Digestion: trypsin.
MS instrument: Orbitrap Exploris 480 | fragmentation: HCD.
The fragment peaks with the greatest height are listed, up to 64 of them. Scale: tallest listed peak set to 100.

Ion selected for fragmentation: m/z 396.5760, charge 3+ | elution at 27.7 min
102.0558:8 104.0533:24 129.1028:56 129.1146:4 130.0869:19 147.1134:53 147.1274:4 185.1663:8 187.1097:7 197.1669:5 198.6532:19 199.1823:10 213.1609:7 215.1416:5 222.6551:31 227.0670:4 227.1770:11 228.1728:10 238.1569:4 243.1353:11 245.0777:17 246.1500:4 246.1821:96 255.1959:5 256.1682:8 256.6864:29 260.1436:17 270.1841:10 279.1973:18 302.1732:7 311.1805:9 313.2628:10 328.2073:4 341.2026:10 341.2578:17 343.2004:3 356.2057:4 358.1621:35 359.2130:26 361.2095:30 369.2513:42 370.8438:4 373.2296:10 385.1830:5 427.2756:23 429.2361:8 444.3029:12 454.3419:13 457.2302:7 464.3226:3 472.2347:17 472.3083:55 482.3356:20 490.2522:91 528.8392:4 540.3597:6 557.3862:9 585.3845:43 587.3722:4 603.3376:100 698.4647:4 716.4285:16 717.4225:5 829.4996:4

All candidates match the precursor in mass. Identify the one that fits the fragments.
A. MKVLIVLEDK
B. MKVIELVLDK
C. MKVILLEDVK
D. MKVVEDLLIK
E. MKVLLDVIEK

The answer is C. Per candidate, the matched b and y ions number 9 for A, 7 for B, 13 for C, 5 for D and 9 for E.

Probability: 0.99
Peaks accounted for: 603.3376 -> y5+ | 246.1821 -> y2+ | 490.2522 -> y4+ | 129.1028 -> y1-H2O+ | 147.1134 -> y1+ | 585.3845 -> b5+ | 358.1621 -> int(LED) | 361.2095 -> y3+ | 359.2130 -> b3+ | 104.0533 -> imm M | 130.0869 -> y1-NH3+ | 341.2578 -> int(KVI) | 260.1436 -> b2+ | 245.0777 -> int(ED) | 716.4285 -> y6+ | 454.3419 -> int(KVIL) | 243.1353 -> int(LE) | 227.1770 -> int(IL) | 228.1728 -> y2-H2O+ | 341.2026 -> b3-H2O+ | 199.1823 -> int(IL-CO) | 557.3862 -> a5+ | 102.0558 -> imm E | 185.1663 -> int(VI-CO) | 302.1732 -> y5++ | 213.1609 -> int(VI) | 457.2302 -> int(LEDV) | 215.1416 -> int(LE-CO) | 698.4647 -> b6+ | 829.4996 -> y7+ | 528.8392 -> y9++ | 227.0670 -> int(ED-H2O) | 343.2004 -> y3-H2O+